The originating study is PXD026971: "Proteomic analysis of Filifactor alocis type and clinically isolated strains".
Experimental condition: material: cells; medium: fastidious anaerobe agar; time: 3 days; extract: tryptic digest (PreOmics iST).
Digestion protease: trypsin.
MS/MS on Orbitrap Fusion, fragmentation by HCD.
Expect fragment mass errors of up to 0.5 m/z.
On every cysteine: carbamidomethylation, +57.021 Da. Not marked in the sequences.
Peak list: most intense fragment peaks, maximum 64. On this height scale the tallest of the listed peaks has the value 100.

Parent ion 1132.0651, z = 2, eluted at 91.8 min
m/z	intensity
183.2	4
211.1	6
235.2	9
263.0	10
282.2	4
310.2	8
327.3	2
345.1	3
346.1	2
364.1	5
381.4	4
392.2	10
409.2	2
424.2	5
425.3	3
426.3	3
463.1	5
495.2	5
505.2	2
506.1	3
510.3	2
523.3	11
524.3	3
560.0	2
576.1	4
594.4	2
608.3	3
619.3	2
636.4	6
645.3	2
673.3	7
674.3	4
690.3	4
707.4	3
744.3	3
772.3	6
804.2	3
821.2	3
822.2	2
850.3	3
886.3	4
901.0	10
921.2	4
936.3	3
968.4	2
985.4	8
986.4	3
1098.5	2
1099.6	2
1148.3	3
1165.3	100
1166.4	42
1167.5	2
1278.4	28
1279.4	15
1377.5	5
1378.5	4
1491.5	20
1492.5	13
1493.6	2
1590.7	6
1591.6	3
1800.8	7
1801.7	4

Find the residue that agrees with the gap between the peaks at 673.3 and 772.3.
Measured gap 99.0 versus residue mass 99.1: a match to valine (V).

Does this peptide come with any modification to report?
No, nothing to report.

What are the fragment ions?
| m/z | ion |
|---|---|
| 235.2 | a2 |
| 263.0 | b2 |
| 345.1 | y3 |
| 364.1 | a3 |
| 392.2 | b3 |
| 463.1 | b4 |
| 505.2 | y4 |
| 560.0 | b5 |
| 576.1 | y5 |
| 645.3 | a6 |
| 673.3 | b6 |
| 690.3 | y6 |
| 744.3 | a7 |
| 772.3 | b7 |
| 850.3 | y7 |
| 886.3 | b8 |
| 901.0 | y16 2+ |
| 921.2 | y8 |
| 936.3 | y17 2+ |
| 968.4 | b9-NH3 |
| 985.4 | b9 |
| 986.4 | b9 M+1 |
| 1098.5 | b10 |
| 1148.3 | y10-NH3 |
| 1165.3 | y10 |
| 1166.4 | y10 M+1 |
| 1278.4 | y11 |
| 1279.4 | y11 M+1 |
| 1377.5 | y12 |
| 1378.5 | y12 M+1 |
| 1491.5 | y13 |
| 1492.5 | y13 M+1 |
| 1590.7 | y14 |
| 1591.6 | y14 M+1 |
| 1800.8 | y16 |
| 1801.7 | y16 M+1 |

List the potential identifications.
VYEAPLVNVIPFACNACPTK
ID confidence: high, 99%
Not ruled out: n/a

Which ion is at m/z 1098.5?
The signal at m/z 1098.5 corresponds to b10, namely the first 10 residues (VYEAPLVNVI), charge 1+.

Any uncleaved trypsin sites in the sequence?
None.

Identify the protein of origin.
4Fe-4S binding domain protein (HMPREF0389_01130, D6GSP3), residues 93 to 112.

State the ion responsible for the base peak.
The ion y10 gives the peak at m/z 1165.3; it corresponds to the last 10 residues (PFACNACPTK), charge 1+.